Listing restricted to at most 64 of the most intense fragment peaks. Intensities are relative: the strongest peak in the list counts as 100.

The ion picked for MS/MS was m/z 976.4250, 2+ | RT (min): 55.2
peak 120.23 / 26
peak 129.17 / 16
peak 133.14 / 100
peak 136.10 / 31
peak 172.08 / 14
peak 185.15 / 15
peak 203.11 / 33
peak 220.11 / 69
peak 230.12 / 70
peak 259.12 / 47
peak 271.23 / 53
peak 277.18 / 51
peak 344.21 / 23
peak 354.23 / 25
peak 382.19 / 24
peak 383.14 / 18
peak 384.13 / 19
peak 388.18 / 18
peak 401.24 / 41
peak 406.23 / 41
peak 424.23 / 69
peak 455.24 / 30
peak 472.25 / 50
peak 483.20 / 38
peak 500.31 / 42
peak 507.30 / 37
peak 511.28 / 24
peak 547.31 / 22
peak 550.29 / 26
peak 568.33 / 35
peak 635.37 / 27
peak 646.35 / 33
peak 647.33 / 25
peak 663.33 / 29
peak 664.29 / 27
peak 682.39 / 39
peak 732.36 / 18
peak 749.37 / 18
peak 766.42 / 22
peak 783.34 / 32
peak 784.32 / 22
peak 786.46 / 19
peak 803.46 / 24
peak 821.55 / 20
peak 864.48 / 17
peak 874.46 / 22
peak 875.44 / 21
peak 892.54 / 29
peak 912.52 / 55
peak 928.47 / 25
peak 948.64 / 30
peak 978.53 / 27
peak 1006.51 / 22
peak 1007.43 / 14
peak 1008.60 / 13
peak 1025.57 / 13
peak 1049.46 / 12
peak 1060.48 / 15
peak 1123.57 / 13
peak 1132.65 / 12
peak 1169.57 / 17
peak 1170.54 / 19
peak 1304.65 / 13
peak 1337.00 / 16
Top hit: TQNGVYSAANYTNGSFGSN [almost certain, 99%]
Mods: none
Monoisotopic mass: 1950.8344 Da
Error: +0.5 ppm
Explained intensity: 65%
Bonds covered: 16 of 18
Taxon: Homo sapiens
Measured neutral mass: 1950.835 Da
Residues the ladder does not order: T1-Q2, S7-A8
Interpreted peaks: 133.14 [y1+] | 230.12 [b2+] | 424.23 [y4+] | 220.11 [y2+] | 277.18 [y3+] | 259.12 [y3-H2O+] | 500.31 [b5+] | 401.24 [b4+] | 406.23 [y4-H2O+] | 682.39 [y7+] | 483.20 [b5-NH3+] | 568.33 [y6+] | 646.35 [b6-NH3+] | 203.11 [y2-NH3+] | 783.34 [y8+] | 136.10 [immonium Y] | 663.33 [b6+] | 892.54 [b9+] | 978.53 [a10+] | 635.37 [a6+] | 550.29 [y6-H2O+] | 120.23 [immonium F] | 928.47 [y9-H2O+] | 803.46 [b8-H2O+] | 511.28 [y5+] | 344.21 [b3+] | 1006.51 [b10+] | 874.46 [b9-H2O+] | 766.42 [y8-NH3+] | 821.55 [b8+] | 384.13 [b4-NH3+] | 732.36 [b7-H2O+] | 1169.57 [b11+] | 864.48 [a9+] | 1060.48 [y10+] | 1007.43 [b10+ 13C]

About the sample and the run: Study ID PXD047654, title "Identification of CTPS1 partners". Sample: Homo sapiens. Proteolysis: trypsin. Measured on Orbitrap Fusion (HCD). Fragment m/z values are accurate only to about 0.5.